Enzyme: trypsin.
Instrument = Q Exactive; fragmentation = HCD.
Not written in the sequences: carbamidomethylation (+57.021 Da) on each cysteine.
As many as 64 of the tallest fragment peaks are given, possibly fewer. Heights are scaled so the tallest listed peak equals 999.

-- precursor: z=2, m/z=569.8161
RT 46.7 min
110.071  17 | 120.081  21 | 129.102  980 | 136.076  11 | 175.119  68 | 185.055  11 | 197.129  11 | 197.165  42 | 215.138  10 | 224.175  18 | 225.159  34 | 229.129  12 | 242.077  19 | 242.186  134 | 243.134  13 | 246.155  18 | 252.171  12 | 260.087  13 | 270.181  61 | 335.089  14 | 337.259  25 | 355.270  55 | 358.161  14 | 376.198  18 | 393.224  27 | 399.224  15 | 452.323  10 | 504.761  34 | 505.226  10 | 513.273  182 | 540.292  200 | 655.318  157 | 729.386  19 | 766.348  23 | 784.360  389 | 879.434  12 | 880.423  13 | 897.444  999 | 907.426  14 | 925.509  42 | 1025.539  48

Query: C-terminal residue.
It is arginine (R).

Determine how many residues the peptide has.
Residues: 9.

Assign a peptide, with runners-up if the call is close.
#1 LKLEDFFAR, probability 99%

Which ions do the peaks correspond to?
120.08 is immonium F; 175.12 is y1; 215.14 is int. LE-CO; 224.18 is b2-H2O; 225.16 is b2-NH3; 229.13 is y2-NH3; 242.19 is b2; 243.13 is int. LE; 246.16 is y2; 337.26 is b3-H2O; 355.27 is b3; 358.16 is int. LED; 376.20 is y3-NH3; 393.22 is y3; 504.76 is y8-NH3 2+; 505.23 is int. LEDF; 513.27 is y8 2+; 540.29 is y4; 655.32 is y5; 729.39 is b6-NH3; 766.35 is y6-H2O; 784.36 is y6; 879.43 is y7-H2O; 880.42 is y7-NH3; 897.44 is y7; 1025.54 is y8

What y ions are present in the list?
y1, y2, y3, y4, y5, y6, y7 and y8.

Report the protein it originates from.
Glucose-6-phosphate 1-dehydrogenase (G6PD, P11413), residues 96 to 104.

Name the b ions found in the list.
b2 and b3.